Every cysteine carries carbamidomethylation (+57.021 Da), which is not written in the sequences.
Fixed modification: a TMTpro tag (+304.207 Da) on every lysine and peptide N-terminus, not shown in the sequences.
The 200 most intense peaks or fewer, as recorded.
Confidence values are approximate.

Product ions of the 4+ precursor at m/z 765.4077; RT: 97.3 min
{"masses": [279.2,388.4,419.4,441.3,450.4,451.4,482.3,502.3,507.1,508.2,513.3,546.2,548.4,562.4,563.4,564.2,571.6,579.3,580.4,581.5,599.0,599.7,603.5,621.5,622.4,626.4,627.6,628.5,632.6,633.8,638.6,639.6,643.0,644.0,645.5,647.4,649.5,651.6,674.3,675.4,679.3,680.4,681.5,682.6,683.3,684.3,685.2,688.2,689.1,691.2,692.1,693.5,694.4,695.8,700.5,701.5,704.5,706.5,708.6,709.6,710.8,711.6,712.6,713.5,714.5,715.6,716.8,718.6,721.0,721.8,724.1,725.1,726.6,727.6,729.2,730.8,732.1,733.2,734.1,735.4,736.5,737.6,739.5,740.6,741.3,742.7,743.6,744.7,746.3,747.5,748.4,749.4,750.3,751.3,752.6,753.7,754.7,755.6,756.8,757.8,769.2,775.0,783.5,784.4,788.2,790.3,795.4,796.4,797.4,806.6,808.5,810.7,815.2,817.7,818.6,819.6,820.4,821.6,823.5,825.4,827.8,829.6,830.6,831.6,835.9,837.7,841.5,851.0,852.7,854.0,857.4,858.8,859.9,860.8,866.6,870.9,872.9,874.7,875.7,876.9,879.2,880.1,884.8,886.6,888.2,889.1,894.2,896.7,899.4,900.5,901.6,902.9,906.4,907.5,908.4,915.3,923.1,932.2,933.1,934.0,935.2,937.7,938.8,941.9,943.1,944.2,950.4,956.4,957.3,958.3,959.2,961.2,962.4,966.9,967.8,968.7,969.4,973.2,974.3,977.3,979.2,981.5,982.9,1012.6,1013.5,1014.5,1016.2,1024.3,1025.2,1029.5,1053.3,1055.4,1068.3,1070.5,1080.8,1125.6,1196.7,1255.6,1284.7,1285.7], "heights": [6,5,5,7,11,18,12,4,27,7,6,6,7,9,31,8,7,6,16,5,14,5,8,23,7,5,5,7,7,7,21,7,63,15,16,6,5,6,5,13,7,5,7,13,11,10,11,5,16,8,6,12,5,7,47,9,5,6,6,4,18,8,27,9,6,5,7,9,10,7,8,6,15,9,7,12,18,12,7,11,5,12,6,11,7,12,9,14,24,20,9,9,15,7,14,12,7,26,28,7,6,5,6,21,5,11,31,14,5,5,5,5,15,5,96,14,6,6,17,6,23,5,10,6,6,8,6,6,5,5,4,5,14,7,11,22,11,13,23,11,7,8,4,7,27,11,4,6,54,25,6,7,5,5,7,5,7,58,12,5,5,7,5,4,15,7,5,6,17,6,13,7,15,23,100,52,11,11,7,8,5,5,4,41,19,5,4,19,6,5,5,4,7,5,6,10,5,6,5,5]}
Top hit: NTTYDLIANIVHDGKPSEGSYR - very strong, 99%
PTMs: only the fixed ones; Elemental formula: C122[13C]14H214N32[15N]4O43; Precursor error: +0.0 ppm; Cleavages seen: 11 of 21; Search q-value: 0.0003; Order taken from the database: T2-Y4, N9-I10, V11-H12, G14-K15, P16-E18, G19-R22
Explained peaks: 967.8 y15++, 818.6 y12++, 643.0 y9++, 932.2 y14++, 899.4 b5, 700.5 y10++, 1012.6 b6, 795.4 y7, 563.4 b7++, 888.2 b13++, 900.5 b5 M+1, 784.4 b4, 1024.3 y16++, 1013.5 b6 M+1, 796.4 y7 M+1, 482.3 y4, 1125.6 b7, 830.6 b12++, 1196.7 b8, 419.4 b1, 1285.7 y9 M+1, 1284.7 y9

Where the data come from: The biological material was derived from Rattus norvegicus. Sample conditions: material: neurointermediate lobe of pituitary; strain: Sprague Dawley; fraction: 12. Proteolysis was carried out with trypsin. MS2 spectra: CID, acquired on Orbitrap Fusion Lumos. Fragment tolerance: 0.5 m/z.